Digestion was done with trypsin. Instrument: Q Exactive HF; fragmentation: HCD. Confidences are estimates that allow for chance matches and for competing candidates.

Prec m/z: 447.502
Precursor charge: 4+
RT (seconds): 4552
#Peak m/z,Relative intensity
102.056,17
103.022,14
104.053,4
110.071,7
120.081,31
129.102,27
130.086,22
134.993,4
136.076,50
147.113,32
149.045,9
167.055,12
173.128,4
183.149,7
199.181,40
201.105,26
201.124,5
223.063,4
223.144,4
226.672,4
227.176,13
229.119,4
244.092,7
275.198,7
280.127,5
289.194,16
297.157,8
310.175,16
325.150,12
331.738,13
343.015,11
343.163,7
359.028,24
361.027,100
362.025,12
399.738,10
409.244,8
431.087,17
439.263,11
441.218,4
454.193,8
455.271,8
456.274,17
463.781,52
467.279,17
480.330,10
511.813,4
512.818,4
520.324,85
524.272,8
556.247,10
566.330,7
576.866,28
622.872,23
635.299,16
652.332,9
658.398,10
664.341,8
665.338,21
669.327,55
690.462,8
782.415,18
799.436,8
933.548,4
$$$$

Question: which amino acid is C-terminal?
The residue is lysine (K).

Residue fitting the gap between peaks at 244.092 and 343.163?
Observed 99.071, residue mass 99.068, matched to valine (V).

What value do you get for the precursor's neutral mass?
A neutral mass of 1785.979 Da follows from (m/z − 1.00728) × 4.

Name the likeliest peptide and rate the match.
ENVEYLIQELRRPK
Chance of being right: 99%

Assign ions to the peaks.
102.056 -> a1+ | 129.102 -> y1-H2O+ | 130.086 -> y1-NH3+ | 136.076 -> Imm-Y | 147.113 -> y1+ | 244.092 -> b2+ | 325.150 -> b3-H2O+ | 343.163 -> b3+ | 439.263 -> y10+++ | 454.193 -> b4-H2O+ | 455.271 -> y7-NH3++ | 463.781 -> y7++ | 511.813 -> y8-NH3++ | 520.324 -> y8++ | 576.866 -> y9++ | 658.398 -> y10++

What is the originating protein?
Vacuolar protein sorting-associated protein 45 (Vps45, P97390), residues 77 to 90.

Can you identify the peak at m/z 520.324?
Identity of m/z 520.324: y8++ - the last 8 residues (IQELRRPK), charge 2+.

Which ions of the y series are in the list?
y1, y7, y8, y9 and y10.